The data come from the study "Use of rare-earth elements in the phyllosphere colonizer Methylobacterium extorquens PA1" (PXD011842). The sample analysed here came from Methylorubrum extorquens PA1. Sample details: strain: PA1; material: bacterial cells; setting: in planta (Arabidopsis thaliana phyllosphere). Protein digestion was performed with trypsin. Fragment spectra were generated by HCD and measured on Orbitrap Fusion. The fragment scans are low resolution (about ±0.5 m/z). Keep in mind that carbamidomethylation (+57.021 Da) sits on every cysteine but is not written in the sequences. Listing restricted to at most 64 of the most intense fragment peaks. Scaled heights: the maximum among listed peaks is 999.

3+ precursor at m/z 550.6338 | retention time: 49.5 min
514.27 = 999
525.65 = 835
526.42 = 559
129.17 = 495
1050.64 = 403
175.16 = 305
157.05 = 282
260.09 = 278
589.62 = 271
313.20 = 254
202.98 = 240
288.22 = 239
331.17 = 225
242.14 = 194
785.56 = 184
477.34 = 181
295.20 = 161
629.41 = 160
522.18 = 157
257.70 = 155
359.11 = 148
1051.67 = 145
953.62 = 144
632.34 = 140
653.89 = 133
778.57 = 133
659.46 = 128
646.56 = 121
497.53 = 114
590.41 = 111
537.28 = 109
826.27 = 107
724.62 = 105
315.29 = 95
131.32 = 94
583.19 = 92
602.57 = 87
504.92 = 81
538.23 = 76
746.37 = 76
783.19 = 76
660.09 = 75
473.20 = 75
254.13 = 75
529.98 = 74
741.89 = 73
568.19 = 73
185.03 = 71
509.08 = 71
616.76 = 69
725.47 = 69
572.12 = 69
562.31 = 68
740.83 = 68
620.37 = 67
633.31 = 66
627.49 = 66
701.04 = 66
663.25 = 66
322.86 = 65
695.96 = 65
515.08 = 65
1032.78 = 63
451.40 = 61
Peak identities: y1-H2O = 157.05; y1 = 175.16; b2-H2O = 185.03; b2 = 202.98; b3-H2O = 242.14; y4 2+ = 257.70; b3 = 260.09; y2 = 288.22; y5 2+ = 315.29; a4 = 331.17; b4 = 359.11; y9 2+ = 477.34; y4 = 514.27; y4 13C = 515.08; y10 2+ = 525.65; y5 = 629.41; y12 2+ = 646.56; y13 2+ = 695.96; y14 2+ = 724.62; y7 = 785.56; y9 = 953.62; y10 = 1050.64; y10 13C = 1051.67
Suggested sequence: SDGVIKPPAGVDPEIR
Posterior probability: 99%
Mass error: +0.7 ppm | Backbone bonds with an ion: 10 of 15 | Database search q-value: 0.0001 | Measured neutral mass: 1648.880 Da | Stretches of unproven order: S1-D2, I5-K6, P8-A9, G10-V11, P13-E14